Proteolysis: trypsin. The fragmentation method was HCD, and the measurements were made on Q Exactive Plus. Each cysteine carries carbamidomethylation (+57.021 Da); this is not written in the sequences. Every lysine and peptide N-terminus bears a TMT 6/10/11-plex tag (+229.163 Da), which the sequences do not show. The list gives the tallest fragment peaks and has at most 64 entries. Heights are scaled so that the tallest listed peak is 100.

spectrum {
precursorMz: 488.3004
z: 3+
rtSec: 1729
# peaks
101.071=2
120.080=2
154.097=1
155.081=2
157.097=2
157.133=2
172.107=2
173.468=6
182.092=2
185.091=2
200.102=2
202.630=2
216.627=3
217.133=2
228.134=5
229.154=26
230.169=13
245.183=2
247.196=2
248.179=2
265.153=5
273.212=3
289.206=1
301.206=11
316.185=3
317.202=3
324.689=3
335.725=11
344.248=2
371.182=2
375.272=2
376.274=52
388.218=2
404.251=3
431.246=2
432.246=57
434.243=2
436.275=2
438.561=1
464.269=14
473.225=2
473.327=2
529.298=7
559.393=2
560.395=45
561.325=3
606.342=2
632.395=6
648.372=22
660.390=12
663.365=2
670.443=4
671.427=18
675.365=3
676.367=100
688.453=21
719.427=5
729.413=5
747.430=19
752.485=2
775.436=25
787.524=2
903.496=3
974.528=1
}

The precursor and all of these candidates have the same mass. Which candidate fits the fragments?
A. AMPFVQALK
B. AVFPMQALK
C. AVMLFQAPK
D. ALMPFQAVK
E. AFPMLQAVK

A fits best. Per candidate, the matched b and y ions number 12 for A, 8 for B, 3 for C, 2 for D and 4 for E.

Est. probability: 99%
Ion assignments:
- 676.367: b4
- 432.246: b2
- 376.274: y1
- 560.395: y3
- 775.436: b5
- 648.372: a4
- 688.453: y4
- 671.427: y4-NH3
- 230.169: whole tag
- 301.206: b1
- 529.298: b3
- 228.134: internal VQ
- 670.443: y4-H2O
- 404.251: a2
- 903.496: b6
- 273.212: a1
- 245.183: y2^2
- 787.524: y5
- 101.071: imm(Q)
- 172.107: internal QA-CO
- 120.080: imm(F)
- 200.102: internal QA
- 974.528: b7